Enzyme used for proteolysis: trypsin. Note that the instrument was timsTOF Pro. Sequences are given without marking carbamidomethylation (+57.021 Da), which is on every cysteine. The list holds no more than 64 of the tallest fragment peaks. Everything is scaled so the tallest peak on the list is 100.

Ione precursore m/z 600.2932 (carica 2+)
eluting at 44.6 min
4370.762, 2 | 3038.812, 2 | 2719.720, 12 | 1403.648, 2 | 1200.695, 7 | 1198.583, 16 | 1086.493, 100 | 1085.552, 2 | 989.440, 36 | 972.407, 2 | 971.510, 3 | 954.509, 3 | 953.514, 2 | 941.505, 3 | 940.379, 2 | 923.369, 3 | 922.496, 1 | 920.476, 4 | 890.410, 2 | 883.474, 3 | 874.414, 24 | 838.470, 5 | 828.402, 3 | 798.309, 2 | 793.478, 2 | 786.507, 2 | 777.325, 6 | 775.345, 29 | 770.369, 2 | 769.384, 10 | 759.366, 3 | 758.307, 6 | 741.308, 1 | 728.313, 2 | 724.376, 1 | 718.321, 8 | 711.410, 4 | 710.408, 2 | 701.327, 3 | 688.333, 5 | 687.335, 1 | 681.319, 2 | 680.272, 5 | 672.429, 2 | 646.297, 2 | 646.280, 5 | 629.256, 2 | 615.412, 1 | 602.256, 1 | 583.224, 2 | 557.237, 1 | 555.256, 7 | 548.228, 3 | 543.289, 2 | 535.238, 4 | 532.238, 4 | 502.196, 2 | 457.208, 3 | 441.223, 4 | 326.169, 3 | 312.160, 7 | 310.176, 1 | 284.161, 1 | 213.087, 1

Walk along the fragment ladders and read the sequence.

Precursor neutral mass is 1198.572 Da (m/z 600.2932, charge state 2+).

y series from the C-terminal end, starting value H2O + H+ (19.018):
y2 310.176: +291.158 = tentatively K + Y, order unknown
y3 441.223: +131.047 = M
y4 555.256: +114.033 = N
y5 718.321: +163.065 = Y
y6 775.345: +57.024 = G
y7 874.414: +99.069 = V
y8 989.440: +115.026 = D
y9 1086.493: +97.053 = P
Subtracting the last y ion from MH+: 113.09 = L/I

b ladder as read from the N-terminus, with a proton (1.007) as the base:
b ion 326.169: +325.162 = an open gap
b ion 759.366: +433.197 = an open gap
b ion 890.410: +131.044 = M
Subtracting water and the last b ion from MH+: 291.16 = tentatively K + Y, order unknown

Together the steps give LPDVGYNM{291.158}, with each open stretch written as its mass. L is written for L/I.

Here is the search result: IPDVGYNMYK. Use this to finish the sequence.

YK weighs 291.158, for the gap of 291.158.
Calculated mass 1198.569 Da; observed 1198.572 Da.

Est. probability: 99%
Assignments: 213.09 [PD internal], 310.18 [y2], 326.17 [b3], 441.22 [y3], 532.24 [PDVGY internal], 535.24 [y9-NH3 2+], 555.26 [y4], 646.28 [PDVGYN internal], 718.32 [y5], 759.37 [b7], 775.35 [y6], 874.41 [y7], 890.41 [b8], 972.41 [y8-NH3], 989.44 [y8], 1086.49 [y9]